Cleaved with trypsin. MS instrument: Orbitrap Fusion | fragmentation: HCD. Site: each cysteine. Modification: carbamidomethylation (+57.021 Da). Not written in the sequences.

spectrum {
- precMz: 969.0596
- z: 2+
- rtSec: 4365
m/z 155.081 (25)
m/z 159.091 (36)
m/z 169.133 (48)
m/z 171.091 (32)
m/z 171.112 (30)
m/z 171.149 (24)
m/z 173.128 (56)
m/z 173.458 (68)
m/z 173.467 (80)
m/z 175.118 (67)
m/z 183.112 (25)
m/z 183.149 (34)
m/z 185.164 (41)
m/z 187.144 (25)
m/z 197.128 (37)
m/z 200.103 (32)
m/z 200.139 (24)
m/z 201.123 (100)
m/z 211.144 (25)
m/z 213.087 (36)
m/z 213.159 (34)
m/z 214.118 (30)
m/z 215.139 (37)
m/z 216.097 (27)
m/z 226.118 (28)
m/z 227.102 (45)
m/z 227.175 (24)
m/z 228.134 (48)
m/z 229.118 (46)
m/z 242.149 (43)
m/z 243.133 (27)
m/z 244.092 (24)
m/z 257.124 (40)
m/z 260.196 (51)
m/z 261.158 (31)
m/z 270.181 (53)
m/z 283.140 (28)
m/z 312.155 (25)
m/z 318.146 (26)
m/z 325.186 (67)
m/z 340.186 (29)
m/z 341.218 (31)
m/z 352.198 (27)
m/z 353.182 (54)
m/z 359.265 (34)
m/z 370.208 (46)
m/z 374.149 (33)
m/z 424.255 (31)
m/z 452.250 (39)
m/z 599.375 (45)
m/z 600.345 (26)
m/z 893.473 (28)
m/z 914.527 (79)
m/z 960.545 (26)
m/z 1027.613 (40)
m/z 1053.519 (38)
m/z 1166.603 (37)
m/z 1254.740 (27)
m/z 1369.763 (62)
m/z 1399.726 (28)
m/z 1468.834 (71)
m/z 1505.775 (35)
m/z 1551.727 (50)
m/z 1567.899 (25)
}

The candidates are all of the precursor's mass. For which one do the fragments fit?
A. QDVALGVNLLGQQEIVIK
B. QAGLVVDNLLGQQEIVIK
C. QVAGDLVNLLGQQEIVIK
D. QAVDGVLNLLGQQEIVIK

QAGLVVDNLLGQQEIVIK (B). The b and y ion matches total 6 for A, 11 for B, 6 for C and 6 for D.

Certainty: high
Fragment annotation: 200.103 is b2, 242.149 is int. AGL, 257.124 is b3, 260.196 is y2, 270.181 is int. GLV, 341.218 is int. NLL, 352.198 is b4-H2O, 353.182 is b4-NH3, 359.265 is y3, 370.208 is b4, 452.250 is b5-NH3, 893.473 is b9-NH3, 914.527 is y8, 960.545 is precursor-NH3^2, 1027.613 is y9, 1254.740 is y11, 1369.763 is y12, 1468.834 is y13, 1567.899 is y14